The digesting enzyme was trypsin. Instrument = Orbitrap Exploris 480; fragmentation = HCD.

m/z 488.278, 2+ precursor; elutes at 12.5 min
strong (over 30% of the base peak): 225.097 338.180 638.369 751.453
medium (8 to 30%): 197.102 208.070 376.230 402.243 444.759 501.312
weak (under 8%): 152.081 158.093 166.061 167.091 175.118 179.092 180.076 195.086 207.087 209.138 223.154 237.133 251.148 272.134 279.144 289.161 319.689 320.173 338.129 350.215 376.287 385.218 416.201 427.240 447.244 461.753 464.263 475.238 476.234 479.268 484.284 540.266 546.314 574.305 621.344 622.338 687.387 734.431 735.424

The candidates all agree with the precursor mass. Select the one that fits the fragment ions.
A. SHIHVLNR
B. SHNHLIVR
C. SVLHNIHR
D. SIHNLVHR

Which one? A, SHIHVLNR. The number of matched b and y ions is 14 for A, 5 for B, 2 for C and 5 for D.

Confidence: confident, 99%
Assignments: 225.097 -> b2, 638.369 -> y5, 751.453 -> y6, 338.180 -> b3, 501.312 -> y4, 402.243 -> y3, 376.230 -> y6²⁺, 444.759 -> y7²⁺, 197.102 -> a2, 175.118 -> y1, 319.689 -> y5²⁺, 251.148 -> int. HI, 475.238 -> b4, 621.344 -> y5-NH3, 223.154 -> int. HI-CO, 447.244 -> a4, 320.173 -> b3-H2O, 574.305 -> b5, 237.133 -> int. HV, 207.087 -> b2-H2O, 289.161 -> y2, 734.431 -> y6-NH3, 479.268 -> parent-H2O²⁺, 272.134 -> y2-NH3, 350.215 -> int. IHV, 209.138 -> int. HV-CO, 464.263 -> int. HVLN, 687.387 -> b6, 546.314 -> a5, 158.093 -> y1-NH3, 484.284 -> y4-NH3, 385.218 -> y3-NH3